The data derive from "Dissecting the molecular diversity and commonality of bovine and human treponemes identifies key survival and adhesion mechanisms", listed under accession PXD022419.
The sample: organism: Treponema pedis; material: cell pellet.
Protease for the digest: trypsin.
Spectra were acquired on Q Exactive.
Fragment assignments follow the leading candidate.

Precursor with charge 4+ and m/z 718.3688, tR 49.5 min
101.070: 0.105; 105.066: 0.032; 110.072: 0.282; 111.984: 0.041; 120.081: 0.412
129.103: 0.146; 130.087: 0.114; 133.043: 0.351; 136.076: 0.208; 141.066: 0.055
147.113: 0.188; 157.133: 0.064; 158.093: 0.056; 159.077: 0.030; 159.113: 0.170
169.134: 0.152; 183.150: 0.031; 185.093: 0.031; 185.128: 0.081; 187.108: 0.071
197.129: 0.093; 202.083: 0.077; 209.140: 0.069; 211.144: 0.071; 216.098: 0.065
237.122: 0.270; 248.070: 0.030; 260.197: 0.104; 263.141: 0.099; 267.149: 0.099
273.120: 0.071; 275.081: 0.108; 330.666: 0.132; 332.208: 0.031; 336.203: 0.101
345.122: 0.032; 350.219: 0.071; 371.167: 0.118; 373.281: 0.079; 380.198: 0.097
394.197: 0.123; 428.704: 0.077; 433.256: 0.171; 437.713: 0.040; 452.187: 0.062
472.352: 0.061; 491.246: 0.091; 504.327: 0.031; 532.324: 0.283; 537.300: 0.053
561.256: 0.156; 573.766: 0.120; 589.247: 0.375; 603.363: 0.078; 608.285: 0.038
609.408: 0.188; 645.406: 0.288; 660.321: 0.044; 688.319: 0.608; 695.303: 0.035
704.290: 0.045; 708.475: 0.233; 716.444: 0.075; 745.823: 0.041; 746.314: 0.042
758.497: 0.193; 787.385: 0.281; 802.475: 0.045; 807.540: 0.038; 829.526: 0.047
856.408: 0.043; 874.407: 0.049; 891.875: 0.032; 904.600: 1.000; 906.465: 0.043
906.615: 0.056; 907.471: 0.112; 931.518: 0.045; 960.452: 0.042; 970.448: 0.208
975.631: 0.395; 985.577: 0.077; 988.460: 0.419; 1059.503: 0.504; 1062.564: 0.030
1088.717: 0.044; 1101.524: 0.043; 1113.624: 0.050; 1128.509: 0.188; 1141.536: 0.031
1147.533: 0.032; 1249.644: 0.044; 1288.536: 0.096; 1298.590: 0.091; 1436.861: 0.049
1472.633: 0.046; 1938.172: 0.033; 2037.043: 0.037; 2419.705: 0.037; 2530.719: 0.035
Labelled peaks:
- Imm-H, 110.072
- y1-H2O, 129.103
- y1-NH3, 130.087
- Imm-C(cam), 133.043
- int(AS-H2O), 141.066
- y1, 147.113
- int(LA-CO), 157.133
- a2, 158.093
- int(AS), 159.077
- int(VS-CO), 159.113
- int(PV-CO), 169.134
- int(LA), 185.128
- int(VS), 187.108
- int(PV), 197.129
- int(SN), 202.083
- int(TN), 216.098
- int(SC(cam)), 248.070
- y2, 260.197
- int(SNA), 273.120
- int(NC(cam)), 275.081
- int(HVV), 336.203
- int(HVL), 350.219
- y3, 373.281
- b7++, 394.197
- b8-H2O++, 428.704
- int(PVVH), 433.256
- b8++, 437.713
- b4, 452.187
- y4, 472.352
- int(PVVHV), 532.324
- a5, 561.256
- b11++, 573.766
- b5, 589.247
- y5, 609.408
- int(PVVHVL), 645.406
- a6, 660.321
- b6, 688.319
- b13-H2O++, 695.303
- y6, 708.475
- b14-H2O++, 745.823
- b14-NH3++, 746.314
- b7, 787.385
- y7, 807.540
- b8-H2O, 856.408
- b8, 874.407
- b16++, 891.875
- y8, 904.600
- y16++, 906.465
- b9-H2O, 970.448
- y9, 975.631
- b9, 988.460
- b10, 1059.503
- y10, 1088.717
- b11-H2O, 1128.509
- b12-H2O, 1288.536
Best match: ANEHHVVSNASC(cam)TTNC(cam)LAPVVHVLLK 99%
Mods: carbamidomethylation on C12 and carbamidomethylation on C16 | Elemental formula: C122H200N38O38S2 | Monoisotopic mass: 2869.4327 Da | Mass error: +4.7 ppm | Share of listed intensity explained: 72% | Bond coverage: 18 of 25 | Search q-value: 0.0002